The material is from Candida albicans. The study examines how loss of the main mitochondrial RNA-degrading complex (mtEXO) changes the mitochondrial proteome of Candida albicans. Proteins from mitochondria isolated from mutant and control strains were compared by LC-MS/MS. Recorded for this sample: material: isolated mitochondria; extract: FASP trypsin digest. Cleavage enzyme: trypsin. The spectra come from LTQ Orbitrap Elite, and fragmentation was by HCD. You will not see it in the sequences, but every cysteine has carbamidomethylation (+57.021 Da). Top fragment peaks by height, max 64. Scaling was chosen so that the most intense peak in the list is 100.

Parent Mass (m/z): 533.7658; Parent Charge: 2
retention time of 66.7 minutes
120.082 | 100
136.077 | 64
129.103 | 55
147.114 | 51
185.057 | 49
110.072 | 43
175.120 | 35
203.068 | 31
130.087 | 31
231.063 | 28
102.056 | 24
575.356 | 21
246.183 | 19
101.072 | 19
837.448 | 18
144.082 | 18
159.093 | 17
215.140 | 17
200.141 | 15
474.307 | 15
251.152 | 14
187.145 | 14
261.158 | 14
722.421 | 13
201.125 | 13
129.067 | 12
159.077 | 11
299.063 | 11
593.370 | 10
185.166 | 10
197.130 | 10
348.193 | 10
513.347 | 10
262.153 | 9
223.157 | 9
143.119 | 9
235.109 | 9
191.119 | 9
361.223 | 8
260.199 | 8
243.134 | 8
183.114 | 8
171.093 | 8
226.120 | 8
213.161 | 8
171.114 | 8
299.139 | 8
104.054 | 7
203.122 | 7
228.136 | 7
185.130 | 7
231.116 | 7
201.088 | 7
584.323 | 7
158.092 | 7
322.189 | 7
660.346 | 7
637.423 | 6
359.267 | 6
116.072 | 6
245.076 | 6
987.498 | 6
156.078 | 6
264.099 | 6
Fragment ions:
- y1, 175.120
- y2, 262.153
- y3, 361.223
- y4, 474.307
- y5, 575.356
- y6, 722.421
- b2, 231.063
- y1-NH3, 158.092
- a2, 203.068
- immonium F, 120.082
Possible sequences:
- DDNFTLVSR | 0.99
Calculated mass: 1065.5091 Da | Mass error: +7.5 ppm | Protein match: Proteasome regulatory particle lid subunit (RPN3, A0A1D8PD15) | Protein positions: 339-347 | Protein's organism: Candida albicans | Precursor neutral mass: 1065.517 Da | Order not fixed by the main ion series: none